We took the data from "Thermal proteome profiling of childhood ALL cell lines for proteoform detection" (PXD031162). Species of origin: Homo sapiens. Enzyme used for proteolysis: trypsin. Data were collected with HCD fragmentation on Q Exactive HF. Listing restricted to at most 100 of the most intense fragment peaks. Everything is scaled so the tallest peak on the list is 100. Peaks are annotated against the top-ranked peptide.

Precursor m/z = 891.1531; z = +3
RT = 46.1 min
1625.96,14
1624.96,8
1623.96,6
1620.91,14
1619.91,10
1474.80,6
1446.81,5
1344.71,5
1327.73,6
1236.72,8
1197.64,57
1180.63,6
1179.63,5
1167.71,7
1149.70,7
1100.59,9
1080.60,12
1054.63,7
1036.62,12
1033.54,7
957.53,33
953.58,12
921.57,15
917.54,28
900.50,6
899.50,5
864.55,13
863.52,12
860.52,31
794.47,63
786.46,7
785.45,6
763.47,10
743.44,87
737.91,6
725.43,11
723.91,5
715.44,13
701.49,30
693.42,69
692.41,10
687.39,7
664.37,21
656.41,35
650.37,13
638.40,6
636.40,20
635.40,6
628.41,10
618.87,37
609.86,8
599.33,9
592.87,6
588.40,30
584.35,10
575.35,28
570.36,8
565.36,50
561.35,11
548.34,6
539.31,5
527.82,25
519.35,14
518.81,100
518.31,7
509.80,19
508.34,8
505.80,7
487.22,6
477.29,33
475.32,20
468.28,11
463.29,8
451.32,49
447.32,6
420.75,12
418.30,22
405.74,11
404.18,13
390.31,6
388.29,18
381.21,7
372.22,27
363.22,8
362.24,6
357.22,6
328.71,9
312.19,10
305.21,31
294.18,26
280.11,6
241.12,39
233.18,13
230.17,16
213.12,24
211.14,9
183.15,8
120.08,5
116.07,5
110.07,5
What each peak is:
m/z 451.32: y1
m/z 565.36: y2
m/z 636.40: y3
m/z 693.42: y4
m/z 794.47: y5
m/z 957.53: y6
m/z 1100.59: y7
m/z 1197.64: y8
m/z 599.33: y8++
m/z 1344.71: y9
m/z 418.30: b1
m/z 519.35: b2
m/z 656.41: b3
m/z 328.71: b3++
m/z 743.44: b4
m/z 372.22: b4++
m/z 420.75: b5++
m/z 953.58: b6
m/z 477.29: b6++
m/z 1054.63: b7
m/z 527.82: b7++
m/z 1167.71: b8
m/z 584.35: b8++
m/z 1327.73: b9
m/z 664.37: b9++
m/z 1474.80: b10
m/z 737.91: b10++
m/z 548.34: y2-NH3
m/z 1179.63: y8-H2O
m/z 1180.63: y8-NH3
m/z 638.40: b3-H2O
m/z 725.43: b4-H2O
m/z 363.22: b4-H2O++
m/z 1036.62: b7-H2O
m/z 518.81: b7-H2O++
m/z 1149.70: b8-H2O
m/z 575.35: b8-H2O++
m/z 390.31: a1
m/z 628.41: a3
m/z 715.44: a4
m/z 1446.81: a10
m/z 183.15: internal-PL-CO
m/z 211.14: internal-PL
m/z 213.12: internal-PE[Methyl]-CO
m/z 241.12: internal-PE[Methyl]
m/z 294.18: internal-PLT-H2O
m/z 312.19: internal-PLT
m/z 404.18: internal-PE[Methyl]Y
m/z 110.07: immonium H
m/z 120.08: immonium F
m/z 305.21: cleaved tag
Plausible peptides:
* [TMTpro]-ITHSPLTIC[Carbamidomethyl]FPE[Methyl]YTGANK[TMTpro]: probable
Modifications: a TMTpro tag on the N-terminus, carbamidomethylation on C9, methylation on E12 and a TMTpro tag on K18
Elemental formula: C109[13C]14H193N25[15N]4O34S
Theoretical neutral mass: 2670.4337 Da
Precursor error: +1.4 ppm
Backbone bonds with an ion: 17 of 17
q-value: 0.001